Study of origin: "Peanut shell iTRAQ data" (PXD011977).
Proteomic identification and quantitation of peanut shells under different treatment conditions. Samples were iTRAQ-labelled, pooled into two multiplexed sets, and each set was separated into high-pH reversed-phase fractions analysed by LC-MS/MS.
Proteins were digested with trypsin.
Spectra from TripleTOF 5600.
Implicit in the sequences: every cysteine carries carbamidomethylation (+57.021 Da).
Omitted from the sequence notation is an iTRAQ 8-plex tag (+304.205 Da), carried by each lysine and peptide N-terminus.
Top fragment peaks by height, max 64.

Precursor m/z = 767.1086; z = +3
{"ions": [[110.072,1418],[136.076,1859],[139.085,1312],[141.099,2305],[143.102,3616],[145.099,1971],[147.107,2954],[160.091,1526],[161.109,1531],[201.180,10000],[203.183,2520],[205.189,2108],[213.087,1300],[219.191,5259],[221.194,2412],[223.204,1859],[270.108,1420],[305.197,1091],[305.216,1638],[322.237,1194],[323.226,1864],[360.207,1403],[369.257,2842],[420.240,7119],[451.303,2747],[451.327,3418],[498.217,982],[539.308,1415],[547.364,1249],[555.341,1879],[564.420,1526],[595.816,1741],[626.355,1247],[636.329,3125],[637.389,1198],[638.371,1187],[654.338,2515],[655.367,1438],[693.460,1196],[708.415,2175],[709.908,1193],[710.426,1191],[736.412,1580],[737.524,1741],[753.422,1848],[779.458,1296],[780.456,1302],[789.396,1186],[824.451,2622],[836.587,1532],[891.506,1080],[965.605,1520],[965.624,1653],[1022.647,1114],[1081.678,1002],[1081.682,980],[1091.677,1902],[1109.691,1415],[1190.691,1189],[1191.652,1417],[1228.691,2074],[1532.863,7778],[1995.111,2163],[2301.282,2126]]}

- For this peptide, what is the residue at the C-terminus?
  Lysine, i.e. K.

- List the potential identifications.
  KVEGSPPDGMELK [99%]

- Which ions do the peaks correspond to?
  451.33: y1 +K
595.82: y8^2
737.52: b1 +K
369.26: b1^2
836.59: b2 +V
965.62: b3 +E
1022.65: b4 +G
1109.69: b5 +S
555.34: b5^2
709.91: b8^2 +PPD
1091.68: b5-H2O
1081.68: a5

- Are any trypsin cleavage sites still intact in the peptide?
  The missed-cleavage count is 1, with no cut after K1.